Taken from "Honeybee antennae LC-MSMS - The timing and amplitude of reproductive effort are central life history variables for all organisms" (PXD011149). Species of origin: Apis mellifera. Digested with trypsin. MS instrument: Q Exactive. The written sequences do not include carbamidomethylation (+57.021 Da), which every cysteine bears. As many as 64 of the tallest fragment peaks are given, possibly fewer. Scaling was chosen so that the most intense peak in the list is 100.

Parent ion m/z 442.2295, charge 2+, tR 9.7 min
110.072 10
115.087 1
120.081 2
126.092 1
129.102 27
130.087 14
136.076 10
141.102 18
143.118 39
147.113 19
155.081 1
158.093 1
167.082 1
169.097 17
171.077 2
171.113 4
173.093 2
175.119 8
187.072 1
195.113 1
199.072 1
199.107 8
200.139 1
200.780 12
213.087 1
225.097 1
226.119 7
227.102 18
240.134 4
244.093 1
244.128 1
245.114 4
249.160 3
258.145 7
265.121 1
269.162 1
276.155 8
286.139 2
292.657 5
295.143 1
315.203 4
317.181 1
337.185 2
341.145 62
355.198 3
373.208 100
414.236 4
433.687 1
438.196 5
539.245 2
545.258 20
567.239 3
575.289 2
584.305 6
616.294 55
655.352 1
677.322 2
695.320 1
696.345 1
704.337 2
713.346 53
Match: GIPAGDPEK
Confidence in the match: 99%
Other candidates: n/a
PTMs: none
Elemental formula: C38H62N10O14
Theoretical neutral mass: 882.4447 Da
Explained intensity: 82%
Source protein: Cytochrome c (cytC, P00038)
Protein positions: 2-10
Observed mass: 882.444 Da
Residues whose order the peaks leave open: G1-I2, G5-D6
Peak identities: 129.102 (y1-H2O), 130.087 (y1-NH3), 141.102 (internal PA-CO), 143.118 (a2), 147.113 (y1), 169.097 (internal PA), 171.113 (b2), 199.107 (internal PE-CO), 213.087 (internal DP), 226.119 (internal PAG), 227.102 (internal PE), 244.093 (internal AGD), 258.145 (y2-H2O), 276.155 (y2), 341.145 (internal PAGD), 355.198 (y3-H2O), 373.208 (y3), 438.196 (internal PAGDP), 545.258 (y5), 567.239 (internal PAGDPE), 616.294 (y6), 713.346 (y7)